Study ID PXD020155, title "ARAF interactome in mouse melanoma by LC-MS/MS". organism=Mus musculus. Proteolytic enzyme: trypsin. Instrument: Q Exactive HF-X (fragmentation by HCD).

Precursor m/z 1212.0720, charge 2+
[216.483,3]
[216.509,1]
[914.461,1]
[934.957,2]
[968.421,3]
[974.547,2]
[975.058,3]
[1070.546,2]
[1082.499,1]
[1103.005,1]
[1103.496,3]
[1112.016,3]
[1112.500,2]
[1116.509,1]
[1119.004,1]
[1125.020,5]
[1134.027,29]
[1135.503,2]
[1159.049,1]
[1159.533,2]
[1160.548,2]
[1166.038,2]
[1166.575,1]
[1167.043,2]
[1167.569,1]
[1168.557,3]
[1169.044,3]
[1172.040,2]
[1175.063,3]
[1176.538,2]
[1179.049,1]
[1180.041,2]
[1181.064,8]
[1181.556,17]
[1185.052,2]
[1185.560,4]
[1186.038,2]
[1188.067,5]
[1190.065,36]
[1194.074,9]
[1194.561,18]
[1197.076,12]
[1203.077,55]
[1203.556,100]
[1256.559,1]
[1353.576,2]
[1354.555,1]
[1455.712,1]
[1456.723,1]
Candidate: MFGGSGTSSRPSSNRSYVTTSTR
Probability: 60%
Precursor neutral mass: 2422.129 Da
What each peak is: 914.461 y8 | 934.957 y17-H2O 2+ | 968.421 b10 | 1070.546 y9 | 1116.509 b22-NH3 2+ | 1125.020 b22 2+ | 1135.503 b12-NH3 | 1166.575 y10-H2O | 1167.569 y10-NH3 | 1203.077 precursor-H2O 2+ | 1203.556 precursor-NH3 2+ | 1353.576 b14 | 1455.712 y13 | 1456.723 y13 isotope